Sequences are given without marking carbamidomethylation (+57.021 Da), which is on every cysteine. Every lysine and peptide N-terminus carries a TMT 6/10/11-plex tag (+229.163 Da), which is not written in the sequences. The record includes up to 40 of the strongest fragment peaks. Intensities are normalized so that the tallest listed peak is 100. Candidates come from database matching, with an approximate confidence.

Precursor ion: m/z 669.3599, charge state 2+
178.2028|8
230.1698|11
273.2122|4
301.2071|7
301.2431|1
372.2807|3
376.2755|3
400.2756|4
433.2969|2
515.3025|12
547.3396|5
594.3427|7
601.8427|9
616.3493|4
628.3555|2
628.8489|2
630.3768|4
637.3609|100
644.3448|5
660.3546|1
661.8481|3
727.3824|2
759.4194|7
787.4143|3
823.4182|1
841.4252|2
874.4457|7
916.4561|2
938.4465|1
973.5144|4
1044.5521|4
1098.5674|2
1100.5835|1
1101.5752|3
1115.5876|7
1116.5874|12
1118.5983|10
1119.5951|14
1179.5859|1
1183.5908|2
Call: AVDEM[+15.9949]NGK
Posterior probability: 0.99
PTMs: oxidation on M5 | Molecular formula: C50[13C]8H98N12[15N]2O19S | Mass error: -0.7 ppm | Bond coverage: 7 of 7 | Neutral mass: 1336.705 Da
Fragment annotation: prec-CH4SO++ (637.3609); b3 (515.3025); tag ion (230.1698); b1 (301.2071); y5-CH4SO (759.4194); y6-CH4SO (874.4457); b4 (644.3448); y3 (547.3396); b2 (400.2756); y4-CH4SO (630.3768); a4 (616.3493); y7-CH4SO (973.5144); a1 (273.2122); y1 (376.2755); a2 (372.2807); b5-CH4SO (727.3824); y2 (433.2969); b6-CH4SO (841.4252); prec-H2O++ (660.3546); y5 (823.4182); y6 (938.4465)

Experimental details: Species sampled: Mus musculus. Sample details: run type: fraction series; material: liver; genotype: Hlcs floxed; time: 24 h fasted; tmt mix: eGFP-injected control and iCre-injected Hlcs liver knockout; fraction: 16. Enzyme used for proteolysis: trypsin. Run on Orbitrap Fusion Lumos, fragmented with HCD.